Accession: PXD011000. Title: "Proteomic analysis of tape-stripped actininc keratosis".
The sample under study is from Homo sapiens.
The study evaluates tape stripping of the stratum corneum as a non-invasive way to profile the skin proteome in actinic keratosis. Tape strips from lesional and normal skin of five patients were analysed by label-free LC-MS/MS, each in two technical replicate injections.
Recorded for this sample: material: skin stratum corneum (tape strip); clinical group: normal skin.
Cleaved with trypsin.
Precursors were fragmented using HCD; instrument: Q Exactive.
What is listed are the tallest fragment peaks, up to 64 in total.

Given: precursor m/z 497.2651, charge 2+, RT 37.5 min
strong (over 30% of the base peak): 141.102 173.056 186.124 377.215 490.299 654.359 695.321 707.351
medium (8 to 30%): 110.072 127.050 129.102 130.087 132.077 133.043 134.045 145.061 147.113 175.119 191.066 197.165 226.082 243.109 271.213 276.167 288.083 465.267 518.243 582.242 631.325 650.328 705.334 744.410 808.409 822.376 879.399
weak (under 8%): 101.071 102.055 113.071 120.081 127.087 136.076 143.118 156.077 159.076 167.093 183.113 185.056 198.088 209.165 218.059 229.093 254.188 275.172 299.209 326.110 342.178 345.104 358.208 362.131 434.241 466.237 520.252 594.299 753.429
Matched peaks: 129.102 (y1-H2O); 130.087 (y1-NH3); 133.043 (imm C(cam)); 147.113 (y1); 186.124 (b1); 271.213 (a2); 275.172 (y3); 299.209 (b2); 358.208 (y4-CH4SO); 465.267 (precursor-CH4SO^2); 518.243 (y5-CH4SO); 582.242 (y5); 631.325 (y6-CH4SO); 695.321 (y6); 744.410 (y7-CH4SO); 808.409 (y7)
Interpretation: (cam)-KIIC(cam)M(ox)GAK - 0.85 or K(cam)IIC(cam)M(ox)GAK - 0.05
Modified residues: carbamidomethylation on the N-terminus, carbamidomethylation on C4 and oxidation on M5
Theoretical neutral mass: 992.5147 Da
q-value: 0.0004
Precursor neutral mass: 992.516 Da
Order taken from the database: C4-M5, G6-A7